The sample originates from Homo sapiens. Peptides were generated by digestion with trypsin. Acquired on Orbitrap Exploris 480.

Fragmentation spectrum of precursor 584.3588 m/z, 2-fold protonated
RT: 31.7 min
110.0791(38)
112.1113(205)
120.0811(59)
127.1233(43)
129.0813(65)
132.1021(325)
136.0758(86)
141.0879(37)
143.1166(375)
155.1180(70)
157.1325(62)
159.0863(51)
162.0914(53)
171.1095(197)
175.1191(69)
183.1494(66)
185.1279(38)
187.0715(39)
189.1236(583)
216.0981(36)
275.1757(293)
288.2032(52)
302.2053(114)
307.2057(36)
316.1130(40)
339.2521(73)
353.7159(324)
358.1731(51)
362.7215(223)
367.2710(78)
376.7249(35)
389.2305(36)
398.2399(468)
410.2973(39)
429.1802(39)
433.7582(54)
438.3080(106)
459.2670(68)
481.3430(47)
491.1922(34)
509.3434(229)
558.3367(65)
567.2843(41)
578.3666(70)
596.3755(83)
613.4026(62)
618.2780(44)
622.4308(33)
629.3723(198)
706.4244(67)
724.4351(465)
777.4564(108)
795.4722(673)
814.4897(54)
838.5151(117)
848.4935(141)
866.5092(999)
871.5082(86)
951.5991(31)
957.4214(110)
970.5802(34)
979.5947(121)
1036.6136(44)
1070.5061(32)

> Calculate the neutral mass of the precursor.
Subtract 1.00728 from the m/z and multiply the result by 2: 1166.703 Da.

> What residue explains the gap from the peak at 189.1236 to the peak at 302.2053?
A gap of 113.0817 fits leucine or isoleucine (L/I), residue mass 113.0841.

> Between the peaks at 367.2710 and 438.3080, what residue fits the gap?
It works out to 71.0370, which fits alanine (A) (residue mass 71.0371).

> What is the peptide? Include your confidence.
(+26)-KLVAASQAALGL
How sure: very likely, 90%

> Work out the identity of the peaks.
y1 at 132.1021, y2 at 189.1236, y3 at 302.2053, b1 at 155.1180, b3 at 367.2710, b4 at 438.3080, b5 at 509.3434, b6 at 596.3755, b7 at 724.4351, b7^2 at 362.7215, b8 at 795.4722, b8^2 at 398.2399, b9 at 866.5092, b9^2 at 433.7582, b10 at 979.5947, b11 at 1036.6136, b6-H2O at 578.3666, b7-H2O at 706.4244, b7-H2O^2 at 353.7159, b8-H2O at 777.4564, b8-H2O^2 at 389.2305, b9-H2O at 848.4935, a1 at 127.1233, a9 at 838.5151, a10 at 951.5991, int. AL-CO at 157.1325, int. AL at 185.1279, int. SQ at 216.0981, int. AASQ at 358.1731

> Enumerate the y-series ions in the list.
y1, y2 and y3.

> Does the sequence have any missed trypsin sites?
1, located after K1.

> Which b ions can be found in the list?
b1, b3, b4, b5, b6, b7, b8, b9, b10 and b11.